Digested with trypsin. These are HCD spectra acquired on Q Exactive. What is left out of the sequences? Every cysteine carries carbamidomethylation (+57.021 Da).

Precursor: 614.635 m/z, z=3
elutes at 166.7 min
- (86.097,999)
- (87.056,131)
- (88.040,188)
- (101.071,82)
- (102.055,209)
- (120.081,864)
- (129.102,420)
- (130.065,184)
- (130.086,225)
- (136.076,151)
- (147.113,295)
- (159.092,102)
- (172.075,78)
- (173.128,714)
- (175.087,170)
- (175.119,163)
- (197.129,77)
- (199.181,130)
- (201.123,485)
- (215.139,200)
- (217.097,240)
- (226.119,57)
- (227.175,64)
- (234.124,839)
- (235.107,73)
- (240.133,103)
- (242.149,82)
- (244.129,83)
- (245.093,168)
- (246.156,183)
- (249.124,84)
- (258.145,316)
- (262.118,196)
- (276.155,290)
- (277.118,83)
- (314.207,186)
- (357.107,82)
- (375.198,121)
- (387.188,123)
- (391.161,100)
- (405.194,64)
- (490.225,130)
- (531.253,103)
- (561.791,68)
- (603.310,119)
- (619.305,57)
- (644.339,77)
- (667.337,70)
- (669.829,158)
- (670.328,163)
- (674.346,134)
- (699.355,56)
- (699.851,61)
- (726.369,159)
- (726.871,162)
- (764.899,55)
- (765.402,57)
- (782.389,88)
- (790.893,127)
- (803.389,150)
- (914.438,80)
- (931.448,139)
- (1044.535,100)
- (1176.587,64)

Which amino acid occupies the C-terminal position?
K (lysine).

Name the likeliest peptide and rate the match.
NFEITDAIRDYVEEK, probability 99%

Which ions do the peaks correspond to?
86.097 imm(L/I) | 120.081 imm(F) | 234.124 a2 | 129.102 y1-H2O | 258.145 y2-H2O | 147.113 y1 | 276.155 y2 | 130.086 y1-NH3 | 102.055 imm(E) | 215.139 internal-IT | 262.118 b2 | 88.040 imm(D) | 245.093 b2-NH3 | 726.871 y12(2+) isotope | 726.369 y12(2+) | 136.076 imm(Y) | 87.056 a1 | 790.893 y13(2+) | 387.188 y3-H2O | 391.161 b3 | 249.124 internal-FE-CO | 277.118 internal-FE | 197.129 internal-IT-H2O | 561.791 y9(2+) | 405.194 y3 | 619.305 y10(2+)